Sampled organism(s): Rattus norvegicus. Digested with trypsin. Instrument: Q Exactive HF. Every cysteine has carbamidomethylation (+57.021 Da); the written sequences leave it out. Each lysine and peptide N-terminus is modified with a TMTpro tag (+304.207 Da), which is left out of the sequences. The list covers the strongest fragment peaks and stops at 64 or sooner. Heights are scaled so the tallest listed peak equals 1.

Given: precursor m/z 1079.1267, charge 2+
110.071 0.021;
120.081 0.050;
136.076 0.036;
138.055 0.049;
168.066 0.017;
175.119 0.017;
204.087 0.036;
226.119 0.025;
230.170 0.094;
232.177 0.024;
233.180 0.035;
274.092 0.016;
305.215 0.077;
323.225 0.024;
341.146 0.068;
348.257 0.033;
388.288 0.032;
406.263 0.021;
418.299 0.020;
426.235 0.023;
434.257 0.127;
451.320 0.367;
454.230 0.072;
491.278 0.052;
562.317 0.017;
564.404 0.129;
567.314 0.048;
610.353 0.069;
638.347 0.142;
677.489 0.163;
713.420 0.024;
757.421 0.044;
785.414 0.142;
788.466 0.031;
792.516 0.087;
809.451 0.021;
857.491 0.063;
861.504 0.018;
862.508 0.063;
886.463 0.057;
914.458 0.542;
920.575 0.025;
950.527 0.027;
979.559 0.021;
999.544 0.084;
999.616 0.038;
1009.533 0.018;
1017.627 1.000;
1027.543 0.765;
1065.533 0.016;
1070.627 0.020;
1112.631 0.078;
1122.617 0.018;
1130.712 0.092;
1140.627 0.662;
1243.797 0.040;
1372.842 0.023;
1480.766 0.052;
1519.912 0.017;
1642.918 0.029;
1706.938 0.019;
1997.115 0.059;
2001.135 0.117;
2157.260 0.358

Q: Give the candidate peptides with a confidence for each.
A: EGFFELIPQDLIK
Est. probability: 99%

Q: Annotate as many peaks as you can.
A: immonium F = 120.081 | int(PQ) = 226.119 | intact tag = 305.215 | int(PQD) = 341.146 | a1 = 406.263 | b1 = 434.257 | y1 = 451.320 | int(IPQD) = 454.230 | b2 = 491.278 | y2 = 564.404 | int(PQDLI) = 567.314 | a3 = 610.353 | b3 = 638.347 | y3 = 677.489 | a4 = 757.421 | b4 = 785.414 | y4 = 792.516 | y12^2 = 862.508 | a5 = 886.463 | b5 = 914.458 | y5 = 920.575 | a6 = 999.544 | y6-H2O = 999.616 | b6-H2O = 1009.533 | y6 = 1017.627 | b6 = 1027.543 | a7 = 1112.631 | b7-H2O = 1122.617 | y7 = 1130.712 | b7 = 1140.627 | y8 = 1243.797 | y9 = 1372.842 | b10 = 1480.766 | y10 = 1519.912 | b12 = 1706.938 | precursor = 2157.260